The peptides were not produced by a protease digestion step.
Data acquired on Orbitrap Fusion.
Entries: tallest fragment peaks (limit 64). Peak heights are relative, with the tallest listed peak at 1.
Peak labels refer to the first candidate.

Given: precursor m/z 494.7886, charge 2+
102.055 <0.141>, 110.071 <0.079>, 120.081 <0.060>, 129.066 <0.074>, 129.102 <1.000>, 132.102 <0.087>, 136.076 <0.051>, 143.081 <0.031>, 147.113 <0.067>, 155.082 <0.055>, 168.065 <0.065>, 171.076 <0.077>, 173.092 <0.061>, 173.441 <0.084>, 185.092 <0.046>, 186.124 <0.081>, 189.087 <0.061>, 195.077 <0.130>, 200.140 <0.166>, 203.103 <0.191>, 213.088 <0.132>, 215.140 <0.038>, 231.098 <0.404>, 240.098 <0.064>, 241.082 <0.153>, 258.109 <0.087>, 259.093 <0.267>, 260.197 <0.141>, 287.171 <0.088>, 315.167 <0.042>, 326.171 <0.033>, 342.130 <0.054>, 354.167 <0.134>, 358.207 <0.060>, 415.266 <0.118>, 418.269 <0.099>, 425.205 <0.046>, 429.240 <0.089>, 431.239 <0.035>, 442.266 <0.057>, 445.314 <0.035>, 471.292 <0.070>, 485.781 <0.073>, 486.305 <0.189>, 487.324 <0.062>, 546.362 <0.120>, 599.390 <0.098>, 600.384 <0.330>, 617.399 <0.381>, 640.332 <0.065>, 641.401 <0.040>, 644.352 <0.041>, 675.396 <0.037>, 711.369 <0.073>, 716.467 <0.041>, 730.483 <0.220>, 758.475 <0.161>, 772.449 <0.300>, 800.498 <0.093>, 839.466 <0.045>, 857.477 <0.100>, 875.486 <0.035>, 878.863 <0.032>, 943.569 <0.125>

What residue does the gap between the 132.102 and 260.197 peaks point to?
The distance between the peaks is 128.095, which fits the residue mass of lysine (K), 128.095.

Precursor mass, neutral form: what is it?
The expression (m/z − 1.00728) × 2 evaluates to 987.563 Da.

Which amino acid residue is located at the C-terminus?
That is leucine or isoleucine (L/I).

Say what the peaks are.
132.102 [y1], 260.197 [y2], 418.269 [y4], 546.362 [y5], 617.399 [y6], 730.483 [y7], 259.093 [b2], 857.477 [b8], 429.240 [b8 2+], 599.390 [y6-H2O], 241.082 [b2-H2O], 354.167 [b3-H2O], 425.205 [b4-H2O], 640.332 [b6-H2O], 711.369 [b7-H2O], 839.466 [b8-H2O], 102.055 [a1], 231.098 [a2], 485.781 [precursor-H2O 2+], 200.140 [int AK], 287.171 [int AKS], 358.207 [int AKSA], 415.266 [int KSAK], 442.266 [int EIAK]

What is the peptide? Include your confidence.
EEIAKSAKI
Match probability: 99%